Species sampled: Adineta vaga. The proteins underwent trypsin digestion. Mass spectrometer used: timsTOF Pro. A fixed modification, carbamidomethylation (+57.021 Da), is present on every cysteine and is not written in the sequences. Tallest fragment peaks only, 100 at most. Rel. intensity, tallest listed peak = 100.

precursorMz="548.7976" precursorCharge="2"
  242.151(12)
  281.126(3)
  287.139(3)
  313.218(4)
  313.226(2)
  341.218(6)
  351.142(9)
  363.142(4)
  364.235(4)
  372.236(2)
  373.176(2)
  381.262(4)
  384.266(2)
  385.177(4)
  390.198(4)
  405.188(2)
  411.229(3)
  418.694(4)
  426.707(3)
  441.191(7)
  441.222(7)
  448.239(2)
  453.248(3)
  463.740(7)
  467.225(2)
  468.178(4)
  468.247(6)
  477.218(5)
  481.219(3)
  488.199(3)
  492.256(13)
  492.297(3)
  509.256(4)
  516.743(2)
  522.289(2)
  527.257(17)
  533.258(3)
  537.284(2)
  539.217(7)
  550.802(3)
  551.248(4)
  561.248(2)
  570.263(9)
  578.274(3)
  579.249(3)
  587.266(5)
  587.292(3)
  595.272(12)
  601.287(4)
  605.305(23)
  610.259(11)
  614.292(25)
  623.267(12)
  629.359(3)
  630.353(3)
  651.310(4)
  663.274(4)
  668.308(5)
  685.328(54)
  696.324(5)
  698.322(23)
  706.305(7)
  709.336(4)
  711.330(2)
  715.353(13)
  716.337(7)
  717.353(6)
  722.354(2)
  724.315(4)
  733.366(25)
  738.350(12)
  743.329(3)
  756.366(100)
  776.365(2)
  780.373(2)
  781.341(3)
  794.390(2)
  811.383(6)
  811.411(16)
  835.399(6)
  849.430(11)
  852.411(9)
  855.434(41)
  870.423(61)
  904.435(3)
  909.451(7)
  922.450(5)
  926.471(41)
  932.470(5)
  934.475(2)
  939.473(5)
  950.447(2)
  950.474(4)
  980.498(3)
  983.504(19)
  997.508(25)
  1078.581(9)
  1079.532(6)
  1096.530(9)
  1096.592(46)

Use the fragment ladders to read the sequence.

With a charge of 2+, the precursor at m/z 548.7976 amounts to 1095.581 Da as a neutral molecule.

y-ion series, C-terminus onward, starting at 19.018 (water plus a proton):
y(n) 411.229: +392.211 = a stretch of undetermined residues
y(n) 468.247: +57.018 = G
y(n) 605.305: +137.058 = H
y(n) 733.366: +128.061 = Q
y(n) 870.423: +137.057 = H
y(n) 983.504: +113.081 = L/I
From the last y ion to the whole peptide (MH+): 113.08 = L/I

Start at 1.007 (a proton) and follow the b series from the N-terminus:
b(n) 364.235: +363.228 = a stretch of undetermined residues
b(n) 492.297: +128.062 = Q
b(n) 629.359: +137.062 = H
b(n) 849.430: +220.071 = maybe G + Y; order not shown
b(n) 950.474: +101.044 = T
Step from the last b ion to MH+ less water: 128.10 = K

Given the precursor mass, the b ion at 849.430 and the y ion at 411.229 break bonds that are 163.06 apart: Y

The matched peptide is IIHQHGYTK, calculated mass 1095.583 Da. The mass differences alone cannot distinguish L from I.

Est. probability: 0.99
Fragment ions:
y3 +YTK 411.23
y4 +G 468.25
y5 +H 605.31
y6 +Q 733.37
y7 +H 870.42
y8 +I 983.50
y8++ 492.26
b3 +IIH 364.24
b4 +Q 492.30
b5 +H 629.36
b7 +GY 849.43
b8 +T 950.47
y5-H2O 587.29
y6-H2O 715.35
y6-NH3 716.34
y7-H2O 852.41
y7-H2O++ 426.71
b8-H2O 932.47
b8-NH3++ 467.23
precursor 1096.59